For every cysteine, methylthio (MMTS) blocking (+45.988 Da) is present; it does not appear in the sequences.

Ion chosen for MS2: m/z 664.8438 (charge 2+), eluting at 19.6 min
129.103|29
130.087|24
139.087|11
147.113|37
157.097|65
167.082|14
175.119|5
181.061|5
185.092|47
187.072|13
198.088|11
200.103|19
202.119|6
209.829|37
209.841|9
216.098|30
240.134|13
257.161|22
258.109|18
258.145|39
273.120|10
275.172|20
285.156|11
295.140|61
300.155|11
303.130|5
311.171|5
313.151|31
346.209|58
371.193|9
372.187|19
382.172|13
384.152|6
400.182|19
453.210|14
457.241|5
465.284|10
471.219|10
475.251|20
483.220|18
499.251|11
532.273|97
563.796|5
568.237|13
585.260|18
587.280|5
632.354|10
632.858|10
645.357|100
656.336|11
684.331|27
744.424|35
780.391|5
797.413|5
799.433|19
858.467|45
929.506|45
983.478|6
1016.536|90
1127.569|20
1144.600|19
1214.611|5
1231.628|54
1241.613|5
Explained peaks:
147.113 → y1
275.172 → y2
346.209 → y3
475.251 → y4
532.273 → y5
645.357 → y6
744.424 → y7
858.467 → y8
929.506 → y9
1016.536 → y10
1144.600 → y11
1231.628 → y12
185.092 → b2
313.151 → b3
400.182 → b4
471.219 → b5
585.260 → b6
684.331 → b7
797.413 → b8
983.478 → b10
129.103 → y1-18
130.087 → y1-17
257.161 → y2-18
258.145 → y2-17
457.241 → y4-18
1127.569 → y11-17
563.796 → y11-18^2
1214.611 → y12-17
167.082 → b2-18
295.140 → b3-18
382.172 → b4-18
453.210 → b5-18
568.237 → b6-17
780.391 → b8-17
157.097 → a2
285.156 → a3
372.187 → a4
656.336 → prec-17^2
187.072 → internal GE
198.088 → internal SQ-18
200.103 → internal AQ
216.098 → internal SQ
258.109 → internal GEA
273.120 → internal SAN
300.155 → internal LGE
303.130 → internal SQS
371.193 → internal LGEA
Leading candidate: PSQSANVLGEAQK (0.99)
Chemical formula: C55H93N17O21 | Calculated mass: 1327.6732 Da | Precursor error: -0.1 ppm | Explained intensity: 87% | Protein: Immunoglobulin G-binding protein A (spa, P38507) | Protein's organism: Staphylococcus aureus

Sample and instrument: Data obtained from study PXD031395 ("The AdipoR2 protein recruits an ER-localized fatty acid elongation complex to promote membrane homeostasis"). The study covers Caenorhabditis elegans and Homo sapiens. Experimental condition: strain: HEK293; material: cells; extract: anti-HA immunoprecipitate; method: Q Exactive HF, HCD. Proteins were proteolysed with trypsin. Acquired with HCD fragmentation.